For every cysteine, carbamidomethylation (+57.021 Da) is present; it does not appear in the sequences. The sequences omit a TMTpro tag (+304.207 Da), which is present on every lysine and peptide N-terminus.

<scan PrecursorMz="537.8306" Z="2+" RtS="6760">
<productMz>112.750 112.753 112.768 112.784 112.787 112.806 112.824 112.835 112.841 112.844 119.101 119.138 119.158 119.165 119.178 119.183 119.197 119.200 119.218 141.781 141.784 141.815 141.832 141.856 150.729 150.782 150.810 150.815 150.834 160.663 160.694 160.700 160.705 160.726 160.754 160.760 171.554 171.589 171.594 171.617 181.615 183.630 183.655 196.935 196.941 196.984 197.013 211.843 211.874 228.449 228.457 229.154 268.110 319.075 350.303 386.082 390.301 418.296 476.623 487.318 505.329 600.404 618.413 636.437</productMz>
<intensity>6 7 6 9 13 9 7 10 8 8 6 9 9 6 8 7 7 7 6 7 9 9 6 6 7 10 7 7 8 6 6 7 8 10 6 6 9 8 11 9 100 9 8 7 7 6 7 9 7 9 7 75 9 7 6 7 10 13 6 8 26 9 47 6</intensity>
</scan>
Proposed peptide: LSLPMPI
ID confidence: highly likely
Monoisotopic mass: 1073.6479 Da
Error: -1.2 ppm
Share of listed intensity explained: 26%
Cleavages seen: 4 of 6
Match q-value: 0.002
Protein match: ER lumen protein-retaining receptor 3 (KDELR3, O43731)
Protein's organism: Homo sapiens
Measured neutral mass: 1073.647 Da
Residues the ladder does not order: P4-M5, P6-I7
Marked peaks:
  229.154 y2+
  390.301 a1+
  418.296 b1+
  487.318 b2-H2O+
  505.329 b2+
  600.404 b3-H2O+
  618.413 b3+

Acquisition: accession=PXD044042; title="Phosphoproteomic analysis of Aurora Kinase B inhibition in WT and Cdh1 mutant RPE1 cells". Species of origin: Homo sapiens. Conditions of this sample: strain: RPE1; material: cells; tmt mix: wild type and Cdh1 mutant, barasertib and untreated. Digestion of the proteins employed trypsin. Spectra from Orbitrap Eclipse, fragmentation method HCD.